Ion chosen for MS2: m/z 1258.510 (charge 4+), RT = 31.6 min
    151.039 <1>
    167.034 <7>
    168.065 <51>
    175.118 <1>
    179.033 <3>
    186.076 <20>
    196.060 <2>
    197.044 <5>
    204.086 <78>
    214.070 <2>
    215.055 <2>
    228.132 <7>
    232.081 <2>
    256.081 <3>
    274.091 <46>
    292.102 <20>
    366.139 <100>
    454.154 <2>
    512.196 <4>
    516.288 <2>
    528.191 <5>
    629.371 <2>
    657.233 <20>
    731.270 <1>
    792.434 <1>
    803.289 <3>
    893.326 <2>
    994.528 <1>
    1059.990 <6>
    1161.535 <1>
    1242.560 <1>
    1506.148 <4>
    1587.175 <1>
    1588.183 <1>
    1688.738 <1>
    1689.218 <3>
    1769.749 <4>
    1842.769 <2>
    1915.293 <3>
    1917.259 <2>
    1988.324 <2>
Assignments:
mz,ion
175.12,y1
516.29,y4
629.37,y5
792.43,y6
994.53,y8
168.07,ox HexNAc-2H2O
186.08,ox HexNAc-H2O
204.09,ox HexNAc
274.09,ox NeuAc-H2O
292.10,ox NeuAc
366.14,ox HexHexNAc
512.20,ox HexHexNAcFuc
528.19,ox Hex2HexNAc
657.23,ox HexHexNAcNeuAc
1059.99,Y1(2+)
1161.54,Y2(2+)
1242.56,Y3(2+)
228.13,internal LN
Assignment: QDQC[+57.0215]IYN[+3114.1050]TTYLNVQR as its M+1 isotope 90%
Backbone bonds with an ion: 5 of 14 | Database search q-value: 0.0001 | Order not shown by the fragments: Q1-N7, N12-Q14

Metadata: Experimental condition: material: serum. The protease here was trypsin. The data were collected using HCD fragmentation.